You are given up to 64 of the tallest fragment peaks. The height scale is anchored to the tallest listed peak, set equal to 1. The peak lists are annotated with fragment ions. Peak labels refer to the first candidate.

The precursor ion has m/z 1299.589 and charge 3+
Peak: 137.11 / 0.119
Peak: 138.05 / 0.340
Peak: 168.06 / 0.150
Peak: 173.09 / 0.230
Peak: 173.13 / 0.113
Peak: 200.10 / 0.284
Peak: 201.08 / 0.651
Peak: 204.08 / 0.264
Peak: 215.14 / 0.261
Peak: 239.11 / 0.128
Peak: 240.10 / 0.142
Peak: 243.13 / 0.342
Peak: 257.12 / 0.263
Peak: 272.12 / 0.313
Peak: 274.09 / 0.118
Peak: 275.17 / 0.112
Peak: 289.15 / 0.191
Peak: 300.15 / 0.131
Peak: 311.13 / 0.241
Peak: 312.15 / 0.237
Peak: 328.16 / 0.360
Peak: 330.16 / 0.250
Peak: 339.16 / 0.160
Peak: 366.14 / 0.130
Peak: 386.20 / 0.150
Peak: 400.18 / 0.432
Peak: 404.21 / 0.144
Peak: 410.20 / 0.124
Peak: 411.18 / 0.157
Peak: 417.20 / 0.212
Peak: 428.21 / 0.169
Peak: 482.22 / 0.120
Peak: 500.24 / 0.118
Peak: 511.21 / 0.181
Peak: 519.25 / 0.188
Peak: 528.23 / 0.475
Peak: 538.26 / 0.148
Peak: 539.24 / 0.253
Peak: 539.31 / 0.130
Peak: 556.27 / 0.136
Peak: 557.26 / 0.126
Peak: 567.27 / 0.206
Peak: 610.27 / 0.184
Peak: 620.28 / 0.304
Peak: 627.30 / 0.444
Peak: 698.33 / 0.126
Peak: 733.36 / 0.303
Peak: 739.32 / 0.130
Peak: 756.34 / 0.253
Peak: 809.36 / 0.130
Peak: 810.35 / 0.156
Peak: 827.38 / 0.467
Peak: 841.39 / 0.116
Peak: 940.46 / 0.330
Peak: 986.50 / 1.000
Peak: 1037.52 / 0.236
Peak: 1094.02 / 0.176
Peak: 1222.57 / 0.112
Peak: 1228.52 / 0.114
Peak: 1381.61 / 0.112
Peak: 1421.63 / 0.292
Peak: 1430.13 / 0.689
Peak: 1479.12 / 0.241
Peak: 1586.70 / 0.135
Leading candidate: no confident match
Neutral mass: 3895.745 Da

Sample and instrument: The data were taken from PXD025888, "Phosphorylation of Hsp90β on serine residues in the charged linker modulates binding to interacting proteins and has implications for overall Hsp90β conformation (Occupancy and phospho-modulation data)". Sampled organism(s): Homo sapiens. The instrument was Orbitrap Fusion.